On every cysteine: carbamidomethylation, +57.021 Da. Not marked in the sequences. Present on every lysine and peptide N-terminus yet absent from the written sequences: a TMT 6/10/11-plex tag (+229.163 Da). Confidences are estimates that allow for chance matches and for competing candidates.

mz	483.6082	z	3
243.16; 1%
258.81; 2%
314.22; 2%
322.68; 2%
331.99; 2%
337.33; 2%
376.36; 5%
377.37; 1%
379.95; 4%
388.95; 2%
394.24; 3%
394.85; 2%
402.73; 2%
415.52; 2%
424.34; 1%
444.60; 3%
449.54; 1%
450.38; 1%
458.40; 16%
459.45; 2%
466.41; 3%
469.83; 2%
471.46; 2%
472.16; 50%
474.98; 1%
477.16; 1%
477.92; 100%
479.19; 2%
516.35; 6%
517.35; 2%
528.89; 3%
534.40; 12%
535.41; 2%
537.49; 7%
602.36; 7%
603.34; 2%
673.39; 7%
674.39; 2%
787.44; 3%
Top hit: ADSVANQGTK - 99%
PTMs: only the fixed ones | Chemical formula: C55[13C]8H107N15[15N]2O21 | Cleavages seen: 5 of 9 | From protein: Ribosome-binding protein 1 (RRBP1, Q9P2E9) | Taxon: Homo sapiens | Measured neutral mass: 1447.803 Da
Fragment assignments:
243.16; 1% ?
258.81; 2% ?
314.22; 2% ?
322.68; 2% ?
331.99; 2% ?
337.33; 2% ?
376.36; 5% y_1
377.37; 1% y_1 isotope
379.95; 4% ?
388.95; 2% y_5++
394.24; 3% b_6++
394.85; 2% ?
402.73; 2% ?
415.52; 2% ?
424.34; 1% ?
444.60; 3% ?
449.54; 1% ?
450.38; 1% ?
458.40; 16% b_7++
459.45; 2% ?
466.41; 3% ?
469.83; 2% ?
471.46; 2% ?
472.16; 50% ?
474.98; 1% ?
477.16; 1% ?
477.92; 100% ?
479.19; 2% ?
516.35; 6% y_3-H2O
517.35; 2% y_3-H2O isotope
528.89; 3% ?
534.40; 12% y_3
535.41; 2% y_3 isotope
537.49; 7% b_9++
602.36; 7% b_4
603.34; 2% b_4 isotope
673.39; 7% b_5
674.39; 2% b_5 isotope
787.44; 3% b_6

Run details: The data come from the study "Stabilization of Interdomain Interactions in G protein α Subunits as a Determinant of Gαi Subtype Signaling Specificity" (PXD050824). The sample derives from Homo sapiens. Proteolysis: trypsin. Instrument and fragmentation method: Orbitrap Fusion, CID. Fragment m/z values are accurate only to about 0.5.